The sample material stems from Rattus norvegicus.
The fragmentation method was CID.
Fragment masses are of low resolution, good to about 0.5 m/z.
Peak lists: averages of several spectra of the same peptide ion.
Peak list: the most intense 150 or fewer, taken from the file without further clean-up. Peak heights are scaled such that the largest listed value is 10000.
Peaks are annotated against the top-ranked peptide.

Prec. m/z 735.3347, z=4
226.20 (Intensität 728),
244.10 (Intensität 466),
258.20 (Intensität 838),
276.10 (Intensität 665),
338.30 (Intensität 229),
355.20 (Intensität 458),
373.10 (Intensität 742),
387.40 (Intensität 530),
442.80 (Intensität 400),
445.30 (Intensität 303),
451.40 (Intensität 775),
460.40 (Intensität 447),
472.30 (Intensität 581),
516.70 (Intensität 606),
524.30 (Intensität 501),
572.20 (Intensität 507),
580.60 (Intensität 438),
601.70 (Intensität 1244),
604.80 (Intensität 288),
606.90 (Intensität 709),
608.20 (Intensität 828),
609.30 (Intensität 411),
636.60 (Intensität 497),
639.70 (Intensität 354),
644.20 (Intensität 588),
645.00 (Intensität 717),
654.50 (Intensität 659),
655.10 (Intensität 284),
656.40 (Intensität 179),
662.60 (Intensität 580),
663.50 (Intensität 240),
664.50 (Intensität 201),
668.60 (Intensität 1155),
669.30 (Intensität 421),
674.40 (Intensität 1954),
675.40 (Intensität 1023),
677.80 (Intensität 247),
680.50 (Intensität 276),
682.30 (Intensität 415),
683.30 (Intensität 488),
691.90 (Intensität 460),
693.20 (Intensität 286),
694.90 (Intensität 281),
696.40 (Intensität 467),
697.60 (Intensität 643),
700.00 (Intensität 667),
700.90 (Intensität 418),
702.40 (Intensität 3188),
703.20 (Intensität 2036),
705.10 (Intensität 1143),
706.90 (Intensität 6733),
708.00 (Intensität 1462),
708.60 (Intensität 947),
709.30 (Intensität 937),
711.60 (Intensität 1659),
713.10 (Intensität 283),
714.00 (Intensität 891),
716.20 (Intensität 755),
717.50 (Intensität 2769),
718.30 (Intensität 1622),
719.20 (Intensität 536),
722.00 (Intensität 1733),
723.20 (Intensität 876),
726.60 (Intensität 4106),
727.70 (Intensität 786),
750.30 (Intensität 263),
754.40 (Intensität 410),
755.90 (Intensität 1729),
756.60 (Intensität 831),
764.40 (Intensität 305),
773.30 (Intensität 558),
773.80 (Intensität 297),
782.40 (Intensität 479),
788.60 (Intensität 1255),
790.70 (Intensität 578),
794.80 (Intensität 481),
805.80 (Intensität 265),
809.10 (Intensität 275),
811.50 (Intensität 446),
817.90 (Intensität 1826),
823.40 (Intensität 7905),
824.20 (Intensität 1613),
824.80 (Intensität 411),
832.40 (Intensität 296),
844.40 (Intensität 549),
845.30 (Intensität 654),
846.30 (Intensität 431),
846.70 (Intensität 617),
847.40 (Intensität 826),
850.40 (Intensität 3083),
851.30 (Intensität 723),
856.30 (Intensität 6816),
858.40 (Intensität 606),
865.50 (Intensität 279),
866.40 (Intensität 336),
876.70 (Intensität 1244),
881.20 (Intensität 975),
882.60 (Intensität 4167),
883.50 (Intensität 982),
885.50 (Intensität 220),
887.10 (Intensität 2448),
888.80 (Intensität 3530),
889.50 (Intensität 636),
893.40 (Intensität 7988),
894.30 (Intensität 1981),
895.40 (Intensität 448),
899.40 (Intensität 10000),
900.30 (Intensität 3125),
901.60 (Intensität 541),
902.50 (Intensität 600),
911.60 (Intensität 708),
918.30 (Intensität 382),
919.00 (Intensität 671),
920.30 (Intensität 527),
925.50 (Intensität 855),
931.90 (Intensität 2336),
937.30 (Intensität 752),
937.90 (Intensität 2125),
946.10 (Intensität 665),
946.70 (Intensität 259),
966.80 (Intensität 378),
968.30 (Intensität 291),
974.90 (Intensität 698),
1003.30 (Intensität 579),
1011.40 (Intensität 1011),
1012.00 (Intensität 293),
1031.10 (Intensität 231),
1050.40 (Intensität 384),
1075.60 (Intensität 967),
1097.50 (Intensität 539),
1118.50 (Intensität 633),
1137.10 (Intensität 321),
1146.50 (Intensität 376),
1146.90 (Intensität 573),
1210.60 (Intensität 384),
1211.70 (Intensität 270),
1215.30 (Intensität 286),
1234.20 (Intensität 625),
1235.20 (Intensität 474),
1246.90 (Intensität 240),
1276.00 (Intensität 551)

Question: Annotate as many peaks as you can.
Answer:
244.10: b2
276.10: y2
373.10: b3
472.30: b4
656.40: b6-H2O
674.40: b6 or y16^3
755.90: y18^3
823.40: y20^3
856.30: y21^3
881.20: b15^2
888.80: b22^3
899.40: y22^3
918.30: b8
1011.40: y16^2
1118.50: b10

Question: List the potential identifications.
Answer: DKEVSDDEAEEKEEKEEEKEKEEK
Certainty: almost certain, 99%